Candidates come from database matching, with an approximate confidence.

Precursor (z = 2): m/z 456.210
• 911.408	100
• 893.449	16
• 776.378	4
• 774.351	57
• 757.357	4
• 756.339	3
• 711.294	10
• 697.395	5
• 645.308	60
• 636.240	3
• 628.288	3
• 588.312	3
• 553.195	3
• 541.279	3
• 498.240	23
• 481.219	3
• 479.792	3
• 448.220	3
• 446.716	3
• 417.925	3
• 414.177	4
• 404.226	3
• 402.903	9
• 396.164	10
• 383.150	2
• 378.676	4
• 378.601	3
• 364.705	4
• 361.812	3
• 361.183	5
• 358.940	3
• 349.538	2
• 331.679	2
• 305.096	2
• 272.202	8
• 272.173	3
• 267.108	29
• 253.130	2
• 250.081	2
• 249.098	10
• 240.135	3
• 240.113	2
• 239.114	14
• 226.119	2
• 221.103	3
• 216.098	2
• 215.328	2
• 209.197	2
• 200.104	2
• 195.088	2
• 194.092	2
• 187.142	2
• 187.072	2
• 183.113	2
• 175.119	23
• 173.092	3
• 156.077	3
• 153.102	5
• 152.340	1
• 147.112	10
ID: HEFHGER - very strong
Bond coverage: 5 of 6; From protein: Septin-10 (SEPTIN10, Q9P0V9); Protein positions: 353-359; Measured neutral mass: 910.405 Da; Residues whose order the peaks leave open: G5-E6
Peak assignments: y1 at 175.119 | y3 at 361.183 | y4 at 498.240 | y5 at 645.308 | y6 at 774.351 | b2 at 267.108 | b3 at 414.177 | y4-NH3 at 481.219 | y5-NH3 at 628.288 | y6-H2O at 756.339 | y6-H2O^2 at 378.676 | b2-H2O at 249.098 | b3-H2O at 396.164 | a2 at 239.114 | precursor at 911.408 | GE internal at 187.072 | HG internal at 195.088

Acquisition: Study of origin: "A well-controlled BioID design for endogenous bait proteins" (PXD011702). The specimen is from Homo sapiens. Sample conditions: strain: HCT116; material: cells; treatment: doxorubicin and biotin; dose: doxorubicin 1 µM; biotin 50 µM; time: 24 h; medium: McCoy's 5A with dialyzed FBS; extract: streptavidin enrichment of biotinylated proteins. The enzyme used for digestion was trypsin. Which instrument? Q Exactive. Fragment peaks have been charge-reduced to 1+ wherever their charge could be determined.